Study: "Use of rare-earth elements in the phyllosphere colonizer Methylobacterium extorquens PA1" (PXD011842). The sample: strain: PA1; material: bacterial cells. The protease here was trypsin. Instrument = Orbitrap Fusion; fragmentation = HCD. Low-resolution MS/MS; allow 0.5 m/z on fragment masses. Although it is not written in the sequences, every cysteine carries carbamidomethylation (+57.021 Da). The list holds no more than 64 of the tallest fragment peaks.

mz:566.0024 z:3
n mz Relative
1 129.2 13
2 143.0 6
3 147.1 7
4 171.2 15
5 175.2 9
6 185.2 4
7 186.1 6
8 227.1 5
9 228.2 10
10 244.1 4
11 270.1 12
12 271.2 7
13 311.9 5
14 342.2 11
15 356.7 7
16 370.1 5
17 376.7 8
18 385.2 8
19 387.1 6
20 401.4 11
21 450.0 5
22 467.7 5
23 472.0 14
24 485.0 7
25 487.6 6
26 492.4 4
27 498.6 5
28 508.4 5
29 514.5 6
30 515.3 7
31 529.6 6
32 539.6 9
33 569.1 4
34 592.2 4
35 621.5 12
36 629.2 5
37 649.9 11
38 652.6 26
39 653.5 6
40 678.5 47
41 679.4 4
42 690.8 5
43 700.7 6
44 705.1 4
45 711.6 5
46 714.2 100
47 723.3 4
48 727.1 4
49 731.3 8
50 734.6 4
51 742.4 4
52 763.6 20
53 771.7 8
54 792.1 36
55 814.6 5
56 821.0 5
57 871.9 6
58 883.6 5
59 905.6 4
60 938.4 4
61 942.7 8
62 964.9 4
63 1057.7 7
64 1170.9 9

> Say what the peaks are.
714.2 is y13(2+), 678.5 is y12(2+), 792.1 is y15(2+), 763.6 is y14(2+), 171.2 is b2, 472.0 is y7(2+), 621.5 is y10(2+), 401.4 is y3, 649.9 is y11(2+), 228.2 is b6(2+), 175.2 is y1, 1170.9 is y9, 942.7 is y7, 1057.7 is y8, 514.5 is y4, 529.6 is y8(2+), 508.4 is b7-H2O, 814.6 is y6

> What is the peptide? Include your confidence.
1. LGVAGGALDKNWILLR, confident

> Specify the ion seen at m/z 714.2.
m/z 714.2 is labelled y13(2+), which refers to the last 13 residues (AGGALDKNWILLR), charge 2+.

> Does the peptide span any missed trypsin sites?
1 altogether: after K10.

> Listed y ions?
y1, y3, y4, y6, y7, y8, y9, y10, y11, y12, y13, y14 and y15.

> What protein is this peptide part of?
Putative ABC transporter subunit A (abcA, P71506), residues 133 to 148 (shared; other genes: 1).